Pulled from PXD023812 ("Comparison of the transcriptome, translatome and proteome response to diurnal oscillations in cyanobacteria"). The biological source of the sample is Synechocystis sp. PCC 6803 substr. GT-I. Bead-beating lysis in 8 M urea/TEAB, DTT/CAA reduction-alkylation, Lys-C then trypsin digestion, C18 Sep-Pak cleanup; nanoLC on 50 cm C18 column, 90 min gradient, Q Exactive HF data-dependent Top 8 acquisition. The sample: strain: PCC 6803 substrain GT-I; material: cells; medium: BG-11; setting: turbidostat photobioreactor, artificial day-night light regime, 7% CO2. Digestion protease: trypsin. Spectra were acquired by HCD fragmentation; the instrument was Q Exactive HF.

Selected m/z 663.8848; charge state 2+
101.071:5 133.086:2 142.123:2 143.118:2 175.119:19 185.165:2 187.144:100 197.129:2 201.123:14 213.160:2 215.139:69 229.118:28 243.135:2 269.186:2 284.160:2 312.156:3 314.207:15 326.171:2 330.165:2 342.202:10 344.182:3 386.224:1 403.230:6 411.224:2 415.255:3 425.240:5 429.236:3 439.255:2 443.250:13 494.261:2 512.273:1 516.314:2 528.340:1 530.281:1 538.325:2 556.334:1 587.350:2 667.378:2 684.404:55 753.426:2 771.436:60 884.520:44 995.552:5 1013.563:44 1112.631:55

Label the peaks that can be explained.
175.119 y1; 185.165 int. IV-CO; 187.144 a2; 197.129 b2-H2O; 201.123 int. LS; 213.160 int. IV; 215.139 b2; 229.118 int. VE; 243.135 int. EL; 312.156 int. ELS-H2O; 314.207 b3; 330.165 int. ELS; 342.202 int. IVE; 386.224 y7++; 403.230 y3; 415.255 a4; 425.240 b4-H2O; 429.236 int. VELS; 443.250 b4; 516.314 y4; 528.340 a5; 538.325 b5-H2O; 556.334 b5; 587.350 y5; 667.378 y6-NH3; 684.404 y6; 753.426 y7-H2O; 771.436 y7; 884.520 y8; 995.552 y9-H2O; 1013.563 y9; 1112.631 y10

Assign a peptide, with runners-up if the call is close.
- TIVELSPAILDR (confidence 0.99)